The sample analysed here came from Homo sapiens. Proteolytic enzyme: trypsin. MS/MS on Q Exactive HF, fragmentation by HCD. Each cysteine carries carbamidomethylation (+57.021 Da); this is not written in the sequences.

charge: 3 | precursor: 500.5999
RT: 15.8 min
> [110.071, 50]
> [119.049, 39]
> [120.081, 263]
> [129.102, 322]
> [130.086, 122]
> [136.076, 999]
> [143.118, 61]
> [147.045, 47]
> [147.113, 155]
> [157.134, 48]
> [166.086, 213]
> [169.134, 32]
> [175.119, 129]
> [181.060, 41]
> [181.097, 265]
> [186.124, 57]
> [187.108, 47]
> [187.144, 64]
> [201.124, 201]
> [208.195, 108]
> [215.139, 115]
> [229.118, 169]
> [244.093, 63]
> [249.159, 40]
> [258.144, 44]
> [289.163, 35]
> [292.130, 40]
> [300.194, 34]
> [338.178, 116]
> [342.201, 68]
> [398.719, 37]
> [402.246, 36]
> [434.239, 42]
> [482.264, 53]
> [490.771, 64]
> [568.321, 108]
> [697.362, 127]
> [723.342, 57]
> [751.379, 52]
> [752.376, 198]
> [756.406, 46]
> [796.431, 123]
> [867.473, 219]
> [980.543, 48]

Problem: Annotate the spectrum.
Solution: y1 +K (147.11) | y5 (568.32) | y6 +E (697.36) | y7 +V (796.43) | y7²⁺ (398.72) | y8 +A (867.47) | y8²⁺ (434.24) | y9 +L (980.54) | b2 +YQ (292.13) | y1-H2O (129.10) | y1-NH3 (130.09) | y9-NH3²⁺ (482.26) | internal DL-CO (201.12) | internal DL (229.12) | internal QD (244.09) | internal DLL (342.20) | imm(H) (110.07) | imm(Y) (136.08)

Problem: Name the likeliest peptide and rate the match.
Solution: YQDLLAVEHQGVK 99%

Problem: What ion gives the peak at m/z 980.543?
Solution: At m/z 980.543 the ion is y9, which denotes the last 9 residues (LAVEHQGVK), charge 1+.